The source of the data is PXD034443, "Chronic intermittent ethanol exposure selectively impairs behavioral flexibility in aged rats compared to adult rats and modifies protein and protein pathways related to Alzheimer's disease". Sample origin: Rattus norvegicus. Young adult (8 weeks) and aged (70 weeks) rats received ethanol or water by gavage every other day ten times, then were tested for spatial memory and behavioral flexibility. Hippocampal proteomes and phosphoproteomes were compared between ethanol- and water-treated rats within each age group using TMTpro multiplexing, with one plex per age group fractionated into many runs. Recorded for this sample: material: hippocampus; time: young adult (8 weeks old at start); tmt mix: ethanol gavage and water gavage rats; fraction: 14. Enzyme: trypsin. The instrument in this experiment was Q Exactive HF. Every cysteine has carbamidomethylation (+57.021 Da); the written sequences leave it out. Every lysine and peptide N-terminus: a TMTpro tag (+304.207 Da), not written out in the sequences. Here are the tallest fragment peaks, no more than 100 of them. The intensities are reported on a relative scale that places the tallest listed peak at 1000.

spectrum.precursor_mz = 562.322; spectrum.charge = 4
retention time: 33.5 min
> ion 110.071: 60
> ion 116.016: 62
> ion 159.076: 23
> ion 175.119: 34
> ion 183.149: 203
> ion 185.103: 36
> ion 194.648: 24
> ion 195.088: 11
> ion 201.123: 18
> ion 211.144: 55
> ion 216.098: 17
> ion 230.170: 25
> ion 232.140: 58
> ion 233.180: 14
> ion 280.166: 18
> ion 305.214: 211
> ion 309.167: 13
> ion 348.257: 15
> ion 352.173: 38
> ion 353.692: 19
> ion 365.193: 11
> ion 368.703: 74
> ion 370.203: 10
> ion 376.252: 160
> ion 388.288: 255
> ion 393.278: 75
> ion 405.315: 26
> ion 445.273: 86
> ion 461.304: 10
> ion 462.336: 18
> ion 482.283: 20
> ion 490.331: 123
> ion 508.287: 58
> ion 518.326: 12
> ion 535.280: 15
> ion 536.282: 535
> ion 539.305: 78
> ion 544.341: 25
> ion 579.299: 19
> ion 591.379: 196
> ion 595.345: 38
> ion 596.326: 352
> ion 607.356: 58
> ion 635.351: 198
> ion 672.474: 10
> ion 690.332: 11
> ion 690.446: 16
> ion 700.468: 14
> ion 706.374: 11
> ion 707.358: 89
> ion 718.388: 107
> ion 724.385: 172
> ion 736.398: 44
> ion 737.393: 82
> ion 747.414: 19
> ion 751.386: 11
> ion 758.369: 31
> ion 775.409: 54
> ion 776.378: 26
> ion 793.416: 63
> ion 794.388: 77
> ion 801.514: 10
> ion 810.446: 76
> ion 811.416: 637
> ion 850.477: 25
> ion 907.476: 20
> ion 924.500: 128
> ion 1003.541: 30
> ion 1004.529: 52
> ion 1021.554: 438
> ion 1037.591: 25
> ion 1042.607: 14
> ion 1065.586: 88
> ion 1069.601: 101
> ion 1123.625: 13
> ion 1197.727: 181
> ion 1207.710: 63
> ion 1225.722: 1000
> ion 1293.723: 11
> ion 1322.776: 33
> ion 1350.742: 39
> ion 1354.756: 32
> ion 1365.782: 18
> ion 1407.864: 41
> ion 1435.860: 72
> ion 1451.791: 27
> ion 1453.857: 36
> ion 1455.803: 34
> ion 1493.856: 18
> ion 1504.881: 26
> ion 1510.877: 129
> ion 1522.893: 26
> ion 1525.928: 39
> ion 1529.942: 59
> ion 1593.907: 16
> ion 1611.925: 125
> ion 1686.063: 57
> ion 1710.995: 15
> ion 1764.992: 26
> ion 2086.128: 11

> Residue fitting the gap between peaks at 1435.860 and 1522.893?
Subtraction gives 87.033, which matches the residue mass of serine (S) (87.032).

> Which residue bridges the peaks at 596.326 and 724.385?
The residue mass of glutamine (Q) is 128.059, which matches the gap of 128.059.

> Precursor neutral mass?
2245.259 Da, i.e. (m/z − 1.00728) × 4.

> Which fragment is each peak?
b6 = 1225.722 | y8 = 811.416 | b2 = 536.282 | y10 = 1021.554 | y6 = 596.326 | tag ion = 305.214 | int(PI-CO) = 183.149 | b3 = 635.351 | int(TGK) = 591.379 | a6 = 1197.727 | y7 = 724.385 | b1 = 376.252 | y12 = 1510.877 | y9 = 924.500 | y13 = 1611.925 | int(GK) = 490.331 | b4-H2O = 718.388 | y7-NH3 = 707.358 | y5 = 539.305 | y8-NH3 = 794.388 | b8 = 1435.860 | b5 = 793.416 | b6-H2O = 1207.710 | immonium H = 110.071 | y2 = 232.140 | a3 = 607.356 | a2 = 508.287 | int(PI) = 211.144 | b5-H2O = 775.409 | y10-NH3 = 1004.529 | b4 = 736.398 | a8 = 1407.864 | y3-NH3 = 352.173 | y3²⁺ = 185.103 | y11 = 1453.857 | y1 = 175.119 | b7 = 1322.776 | y10-H2O = 1003.541 | b9-H2O = 1504.881 | b9 = 1522.893 | b12 = 1764.992 | int(TG) = 159.076 | y4 = 482.283 | y9-NH3 = 907.476 | y6-NH3 = 579.299 | int(VT) = 201.123 | int(GK-CO) = 462.336 | y12-NH3 = 1493.856 | int(SQ) = 216.098 | int(VTGK) = 690.446 | y13-H2O = 1593.907 | a1 = 348.257 | y14 = 1710.995 | int(GKPI) = 700.468 | int(HG) = 195.088 | int(GGIH) = 365.193

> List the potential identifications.
1. ACVTGKPISQGGIHGR, probability 0.99